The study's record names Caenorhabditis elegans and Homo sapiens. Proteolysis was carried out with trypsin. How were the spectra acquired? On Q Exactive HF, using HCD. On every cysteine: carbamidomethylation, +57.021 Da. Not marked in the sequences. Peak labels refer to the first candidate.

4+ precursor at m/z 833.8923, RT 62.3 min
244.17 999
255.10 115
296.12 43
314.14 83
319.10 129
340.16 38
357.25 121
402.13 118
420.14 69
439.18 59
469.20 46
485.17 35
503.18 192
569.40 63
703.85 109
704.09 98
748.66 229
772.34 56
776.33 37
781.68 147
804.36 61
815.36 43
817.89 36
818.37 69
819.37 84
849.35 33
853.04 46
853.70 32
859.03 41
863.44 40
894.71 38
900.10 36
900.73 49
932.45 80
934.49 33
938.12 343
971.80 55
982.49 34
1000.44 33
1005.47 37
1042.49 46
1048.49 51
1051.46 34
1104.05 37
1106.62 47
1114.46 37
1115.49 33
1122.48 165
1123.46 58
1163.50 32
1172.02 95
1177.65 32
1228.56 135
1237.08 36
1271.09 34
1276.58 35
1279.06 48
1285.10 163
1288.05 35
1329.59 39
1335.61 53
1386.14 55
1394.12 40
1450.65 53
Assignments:
* 244.17 = y2
* 357.25 = y3
* 569.40 = y5
* 1106.62 = y10
* 1177.65 = y11
* 982.49 = y17^2
* 1104.05 = y19^2
* 1237.08 = y21^2
* 938.12 = y24^3
* 971.80 = y25^3
* 1005.47 = y26^3
* 1048.49 = y27^3
* 319.10 = b2
* 420.14 = b3
* 1285.10 = y22-18^2
* 255.10 = b2-64
* 402.13 = b3-18
* 503.18 = b4-18
* 817.89 = precursor-64^4
* 340.16 = internal PQN
* 469.20 = internal PQNE
Best hit: [+42.0106]-M[+15.9949]ETTPQNEHNEHQQQQHAGHVEDVLLPK (very likely)
PTMs: acetylation on the N-terminus and oxidation on M1
Monoisotopic mass: 3331.5276 Da
Precursor mass error: +3.7 ppm
Intensity explained: 51%
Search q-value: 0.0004
From protein: GB1/RHD3-type G domain-containing protein (atln-1, Q9BMU4)
Residues the ladder does not order: P5-N7, E8-H9, N10-E11, H12-H17, G19-D23, V24-L25, P27-K28